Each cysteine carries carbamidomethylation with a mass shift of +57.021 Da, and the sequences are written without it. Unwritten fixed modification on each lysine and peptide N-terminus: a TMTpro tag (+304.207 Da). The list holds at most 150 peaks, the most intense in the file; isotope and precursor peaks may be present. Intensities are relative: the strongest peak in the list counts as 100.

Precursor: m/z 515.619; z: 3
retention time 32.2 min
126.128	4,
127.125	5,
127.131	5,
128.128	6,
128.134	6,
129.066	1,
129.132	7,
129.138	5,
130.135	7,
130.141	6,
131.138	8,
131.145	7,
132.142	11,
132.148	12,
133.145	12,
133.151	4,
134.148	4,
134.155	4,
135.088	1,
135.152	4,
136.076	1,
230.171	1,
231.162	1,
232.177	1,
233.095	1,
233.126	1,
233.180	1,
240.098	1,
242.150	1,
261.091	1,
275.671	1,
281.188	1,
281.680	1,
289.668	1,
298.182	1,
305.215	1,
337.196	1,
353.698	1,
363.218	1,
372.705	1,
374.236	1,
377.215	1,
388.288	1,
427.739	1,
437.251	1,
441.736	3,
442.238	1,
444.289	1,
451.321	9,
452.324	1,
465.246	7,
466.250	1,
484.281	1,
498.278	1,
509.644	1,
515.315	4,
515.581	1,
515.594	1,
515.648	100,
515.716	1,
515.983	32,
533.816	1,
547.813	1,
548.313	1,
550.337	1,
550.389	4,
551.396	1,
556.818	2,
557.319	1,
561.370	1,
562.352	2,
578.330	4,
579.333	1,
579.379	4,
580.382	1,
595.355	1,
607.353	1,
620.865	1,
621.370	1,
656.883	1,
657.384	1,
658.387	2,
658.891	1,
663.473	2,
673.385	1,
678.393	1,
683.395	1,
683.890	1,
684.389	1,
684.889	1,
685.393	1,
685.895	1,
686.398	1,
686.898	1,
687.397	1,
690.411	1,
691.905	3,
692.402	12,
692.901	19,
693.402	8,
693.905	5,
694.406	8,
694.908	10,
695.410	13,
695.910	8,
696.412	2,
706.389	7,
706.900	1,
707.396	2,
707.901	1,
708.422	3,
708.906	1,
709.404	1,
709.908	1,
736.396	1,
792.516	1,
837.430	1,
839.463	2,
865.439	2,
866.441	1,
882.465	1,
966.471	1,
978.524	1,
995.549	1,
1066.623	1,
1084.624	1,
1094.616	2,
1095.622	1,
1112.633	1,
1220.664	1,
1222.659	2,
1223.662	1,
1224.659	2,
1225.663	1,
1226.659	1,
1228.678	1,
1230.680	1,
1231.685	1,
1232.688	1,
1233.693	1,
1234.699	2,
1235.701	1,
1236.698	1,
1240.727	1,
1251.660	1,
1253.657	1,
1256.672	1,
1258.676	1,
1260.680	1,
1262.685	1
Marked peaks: 451.321 is y1 +K, 579.379 is y2 +Q, 708.422 is y3 +E, 839.463 is y4 +M, 465.246 is b1 +C, 578.330 is b2 +I, 706.389 is b3 +Q, 837.430 is b4 +M, 966.471 is b5 +E, 561.370 is y2-H2O, 562.352 is y2-NH3, 281.680 is y2-NH3^2, 690.411 is y3-H2O, 437.251 is a1, 550.337 is a2, 678.393 is a3, 305.215 is intact tag, 126.128 is reporter ion, 127.125 is reporter ion, 127.131 is reporter ion, 128.128 is reporter ion, 128.134 is reporter ion, 129.132 is reporter ion, 129.138 is reporter ion, 130.135 is reporter ion, 130.141 is reporter ion, 131.138 is reporter ion, 131.145 is reporter ion, 132.142 is reporter ion, 132.148 is reporter ion, 133.145 is reporter ion, 133.151 is reporter ion, 134.148 is reporter ion, 134.155 is reporter ion, 135.152 is reporter ion, 452.324 is y1 isotope, 466.250 is b1 isotope, 579.333 is b2 isotope, 580.382 is y2 isotope, 707.396 is b3 isotope
Shortlist:
#1 CIQMEQK, 99%
Molecular formula: C53[13C]14H115N13[15N]4O19S2
Calculated mass: 1543.8348 Da
Share of listed intensity explained: 35%
Backbone bonds with an ion: 6 of 6
From protein: Ubiquitin-protein ligase E3C (Ube3c, Q80U95)
Location: 590-596
Species: Mus musculus
Measured neutral mass: 1543.835 Da
Termini: one end was not made by the enzyme

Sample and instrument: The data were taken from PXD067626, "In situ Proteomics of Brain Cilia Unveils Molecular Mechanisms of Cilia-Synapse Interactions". The sample material stems from Mus musculus. Streptavidin bead enrichment of biotinylated proteins, on-bead trypsin digestion, TMTpro labelling, pooling, high-pH reversed-phase fractionation (6 or 12 fractions); nanoLC on Accucore C18 with FAIMS on Orbitrap Exploris 480 or Ascend, HCD MS2. Conditions of this sample: extract: streptavidin-enriched biotinylated proteins; fraction: fraction 6. Proteins were cut into peptides with trypsin. Fragmented using HCD.